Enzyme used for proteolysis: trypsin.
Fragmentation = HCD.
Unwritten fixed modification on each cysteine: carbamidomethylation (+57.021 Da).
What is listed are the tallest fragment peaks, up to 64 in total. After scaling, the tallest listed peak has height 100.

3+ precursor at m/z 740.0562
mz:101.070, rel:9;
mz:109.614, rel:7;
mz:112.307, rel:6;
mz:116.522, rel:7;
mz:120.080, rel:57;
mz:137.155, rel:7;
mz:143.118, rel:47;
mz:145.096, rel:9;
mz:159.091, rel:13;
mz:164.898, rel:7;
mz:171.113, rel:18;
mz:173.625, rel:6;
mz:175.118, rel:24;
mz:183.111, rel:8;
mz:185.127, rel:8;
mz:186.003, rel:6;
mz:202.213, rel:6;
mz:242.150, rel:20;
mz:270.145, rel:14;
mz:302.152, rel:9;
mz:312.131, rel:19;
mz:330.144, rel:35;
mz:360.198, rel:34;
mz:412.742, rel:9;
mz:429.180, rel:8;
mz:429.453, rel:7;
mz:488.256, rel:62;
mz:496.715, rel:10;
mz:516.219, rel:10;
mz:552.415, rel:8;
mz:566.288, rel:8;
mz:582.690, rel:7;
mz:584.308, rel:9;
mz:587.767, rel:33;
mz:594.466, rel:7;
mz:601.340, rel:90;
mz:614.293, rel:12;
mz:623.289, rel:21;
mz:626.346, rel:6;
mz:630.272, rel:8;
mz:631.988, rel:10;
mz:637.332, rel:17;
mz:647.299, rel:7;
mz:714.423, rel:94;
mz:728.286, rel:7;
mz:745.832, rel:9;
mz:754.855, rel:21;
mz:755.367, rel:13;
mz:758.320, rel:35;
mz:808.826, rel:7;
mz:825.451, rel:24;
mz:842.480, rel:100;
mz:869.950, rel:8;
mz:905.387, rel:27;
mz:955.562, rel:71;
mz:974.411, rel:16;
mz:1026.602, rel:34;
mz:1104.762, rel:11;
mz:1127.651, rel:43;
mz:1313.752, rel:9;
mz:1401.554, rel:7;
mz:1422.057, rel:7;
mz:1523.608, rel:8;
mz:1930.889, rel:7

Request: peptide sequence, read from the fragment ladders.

The precursor appears at m/z 740.0562 with charge 3+; its neutral mass is 2217.147 Da.

The y-ion series, read from the C-terminus, with a start of 19.018 (water plus a proton):
y1 175.118: +156.100 = R
y3 360.198: +185.080 = a gap consistent with A + N, or G + Q
y4 488.256: +128.058 = Q
y5 601.340: +113.084 = L/I
y6 714.423: +113.083 = L/I
y7 842.480: +128.057 = Q
y8 955.562: +113.082 = L/I
y9 1026.602: +71.040 = A
y10 1127.651: +101.049 = T
y12 1313.752: +186.101 = a gap consistent with S + V
Between the last y ion and the whole peptide (MH+): 904.40 = residues not identified by this step

b series | from N-terminus | start H+ (1.007):
b? 330.144: +329.137 = residues not identified by this step
b? 516.219: +186.075 = W
b? 630.272: +114.053 = N
b? 758.320: +128.048 = Q
b? 905.387: +147.067 = F

From these steps alone: [gap 329.137]WNQF[gap 186.101]TALQLLQ[gap 185.080]R. Read L as L or I.

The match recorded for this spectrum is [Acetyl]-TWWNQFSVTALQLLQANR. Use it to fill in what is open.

The gap of 329.137 is [Acetyl]-TW, calculated 329.138.
The gap of 186.101 is SV, calculated 186.100.
The gap of 185.080 is AN, calculated 185.080.
Whole peptide: calculated 2217.133 Da, measured 2217.147.

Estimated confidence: 99%
Assignments: 175.12 y1, 360.20 y3, 488.26 y4, 601.34 y5, 714.42 y6, 842.48 y7, 955.56 y8, 1026.60 y9, 1127.65 y10, 1313.75 y12, 330.14 b2, 516.22 b3, 630.27 b4, 758.32 b5, 905.39 b6, 584.31 y5-NH3, 825.45 y7-NH3, 312.13 b2-H2O, 974.41 b7-H2O, 302.15 a2, 185.13 int AL, 242.15 int LQ, 101.07 imm Q, 120.08 imm F, 159.09 imm W